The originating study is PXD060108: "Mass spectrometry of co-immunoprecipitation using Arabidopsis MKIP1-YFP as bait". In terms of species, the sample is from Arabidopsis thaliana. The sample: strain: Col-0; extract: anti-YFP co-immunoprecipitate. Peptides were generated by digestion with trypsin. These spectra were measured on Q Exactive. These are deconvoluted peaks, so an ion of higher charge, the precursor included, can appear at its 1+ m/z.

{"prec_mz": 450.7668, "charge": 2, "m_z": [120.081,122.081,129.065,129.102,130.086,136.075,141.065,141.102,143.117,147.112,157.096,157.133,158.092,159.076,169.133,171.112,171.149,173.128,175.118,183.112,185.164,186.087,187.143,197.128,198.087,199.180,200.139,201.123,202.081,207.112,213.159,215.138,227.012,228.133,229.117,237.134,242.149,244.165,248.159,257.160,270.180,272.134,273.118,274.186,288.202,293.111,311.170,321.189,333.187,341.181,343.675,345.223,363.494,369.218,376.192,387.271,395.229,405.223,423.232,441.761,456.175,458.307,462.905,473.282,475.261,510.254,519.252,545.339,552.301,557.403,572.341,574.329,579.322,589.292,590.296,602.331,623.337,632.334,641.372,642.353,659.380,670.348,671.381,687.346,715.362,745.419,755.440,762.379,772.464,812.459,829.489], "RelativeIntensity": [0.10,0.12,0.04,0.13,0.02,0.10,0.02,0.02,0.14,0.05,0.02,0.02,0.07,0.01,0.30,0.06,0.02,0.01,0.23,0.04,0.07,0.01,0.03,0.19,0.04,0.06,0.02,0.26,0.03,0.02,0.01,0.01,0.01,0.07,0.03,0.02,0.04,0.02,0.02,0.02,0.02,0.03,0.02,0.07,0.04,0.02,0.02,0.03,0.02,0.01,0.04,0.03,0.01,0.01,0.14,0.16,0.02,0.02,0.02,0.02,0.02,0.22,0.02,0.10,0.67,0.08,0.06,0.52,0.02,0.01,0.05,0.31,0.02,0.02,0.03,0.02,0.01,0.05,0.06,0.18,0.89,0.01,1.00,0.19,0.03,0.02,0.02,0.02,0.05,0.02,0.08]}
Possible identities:
1. AGLNSAIVR (confidence 0.99)
Elemental formula: C38H69N13O12
Calculated mass: 899.5189 Da
Precursor error: +0.2 ppm
Bonds covered: 8 of 8
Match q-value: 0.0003
Organism: Arabidopsis thaliana
Measured neutral mass: 899.519 Da
Residues whose order the peaks leave open: none
Ions assigned:
m/z 129.065: b2
m/z 158.092: y1-17
m/z 175.118: y1
m/z 242.149: b3
m/z 257.160: y2-17
m/z 273.118: int(NSA)
m/z 274.186: y2
m/z 321.189: y6-18^2+
m/z 387.271: y3
m/z 441.761: parent-18^2+
m/z 458.307: y4
m/z 545.339: y5
m/z 641.372: y6-18
m/z 642.353: y6-17
m/z 659.380: y6
m/z 755.440: y7-17
m/z 772.464: y7
m/z 812.459: y8-17
m/z 829.489: y8